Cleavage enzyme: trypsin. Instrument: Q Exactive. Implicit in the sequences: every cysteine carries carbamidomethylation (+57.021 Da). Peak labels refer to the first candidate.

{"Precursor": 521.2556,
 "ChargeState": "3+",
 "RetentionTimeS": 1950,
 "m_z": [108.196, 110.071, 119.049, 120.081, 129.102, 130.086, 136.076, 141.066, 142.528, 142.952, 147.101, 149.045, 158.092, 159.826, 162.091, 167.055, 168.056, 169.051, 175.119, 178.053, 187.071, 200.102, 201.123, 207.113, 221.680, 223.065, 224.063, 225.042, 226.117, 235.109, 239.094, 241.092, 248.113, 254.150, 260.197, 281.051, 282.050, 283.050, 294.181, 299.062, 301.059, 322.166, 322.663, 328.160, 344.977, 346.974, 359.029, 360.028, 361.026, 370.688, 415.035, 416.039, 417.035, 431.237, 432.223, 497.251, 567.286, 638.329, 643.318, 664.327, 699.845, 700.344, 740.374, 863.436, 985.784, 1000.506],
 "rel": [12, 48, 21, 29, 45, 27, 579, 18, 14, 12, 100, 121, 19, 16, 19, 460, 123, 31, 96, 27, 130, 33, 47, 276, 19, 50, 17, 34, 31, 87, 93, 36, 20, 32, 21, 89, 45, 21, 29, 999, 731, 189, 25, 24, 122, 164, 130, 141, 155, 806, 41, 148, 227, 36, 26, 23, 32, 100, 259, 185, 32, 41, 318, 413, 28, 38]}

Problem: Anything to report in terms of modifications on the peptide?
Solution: No reportable modification.

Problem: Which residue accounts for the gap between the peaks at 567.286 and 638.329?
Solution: gap=71.043; residue=alanine (A); residue mass=71.037

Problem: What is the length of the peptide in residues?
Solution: Residues: 14.

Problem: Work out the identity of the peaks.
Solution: y1 (175.12), y5 (567.29), y6 (638.33), y8 (863.44), y8++ (432.22), y9 (1000.51), y12++ (664.33), y13++ (699.85), b2 (235.11), y1-NH3 (158.09), a2 (207.11), int(AQQ) (328.16), Imm-H (110.07), Imm-Y (136.08), y13++ isotope (700.34)

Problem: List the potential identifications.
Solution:
* YAAQQHPQAAASYR | 99%

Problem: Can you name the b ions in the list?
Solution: b2.